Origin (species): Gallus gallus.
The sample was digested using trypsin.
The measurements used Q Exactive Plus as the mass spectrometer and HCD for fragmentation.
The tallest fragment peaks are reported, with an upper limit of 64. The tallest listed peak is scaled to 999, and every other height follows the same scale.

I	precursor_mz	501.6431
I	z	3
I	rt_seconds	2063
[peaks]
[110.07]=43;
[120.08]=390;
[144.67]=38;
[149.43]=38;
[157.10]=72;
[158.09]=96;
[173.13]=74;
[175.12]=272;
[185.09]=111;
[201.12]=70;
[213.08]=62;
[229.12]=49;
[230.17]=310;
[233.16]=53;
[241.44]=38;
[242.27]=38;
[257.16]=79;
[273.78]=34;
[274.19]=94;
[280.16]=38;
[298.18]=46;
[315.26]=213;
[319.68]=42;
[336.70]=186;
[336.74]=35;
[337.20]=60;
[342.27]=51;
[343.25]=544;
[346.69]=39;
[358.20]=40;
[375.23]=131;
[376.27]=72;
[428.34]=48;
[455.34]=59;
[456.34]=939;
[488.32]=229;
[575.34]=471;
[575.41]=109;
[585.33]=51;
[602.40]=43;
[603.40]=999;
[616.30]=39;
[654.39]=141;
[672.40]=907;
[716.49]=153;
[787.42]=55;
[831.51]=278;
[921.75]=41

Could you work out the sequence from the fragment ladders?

Precursor m/z = 501.6431, charge = 3+, neutral mass = 1501.907 Da.

Series: y; read from: C-terminus; start: water plus a proton (19.018):
y1 175.12: +156.10 = R
y2 274.19: +99.07 = V
y3 375.23: +101.04 = T
y4 488.32: +113.09 = L/I
y6 672.40: +184.08 = tentatively P + S, order unknown
y7 787.42: +115.02 = D
Last y ion to whole peptide (MH+): 715.49 = a gap that this step does not resolve

b ions, from the N-terminus, starting at a proton (1.007):
b1 343.25: +342.24 = L/I with the terminal +229.16
b2 456.34: +113.09 = L/I
b3 603.40: +147.06 = F
b4 716.49: +113.09 = L/I
b5 831.51: +115.02 = D

Partial sequence: (tmt)-LLFLD<gap 184.08>LTVR. L is written for L/I.

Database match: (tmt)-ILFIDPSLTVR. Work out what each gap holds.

The gap of 184.08 is PS, calculated 184.085.
Peptide mass: 1501.907 Da (calculated).

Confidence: 99%
Assignments: 120.08 [F immonium] | 157.10 [PS-CO internal] | 158.09 [y1-NH3] | 173.13 [SL-CO internal] | 175.12 [y1] | 185.09 [PS internal] | 201.12 [SL internal] | 213.08 [DP internal] | 229.12 [ID internal] | 230.17 [cleaved tag] | 257.16 [y2-NH3] | 274.19 [y2] | 280.16 [PSL-H2O internal] | 298.18 [PSL internal] | 315.26 [a1] | 336.70 [y6²⁺] | 343.25 [b1] | 375.23 [y3] | 428.34 [a2] | 456.34 [b2] | 488.32 [y4] | 575.41 [a3] | 603.40 [b3] | 654.39 [y6-H2O] | 672.40 [y6] | 716.49 [b4] | 787.42 [y7] | 831.51 [b5]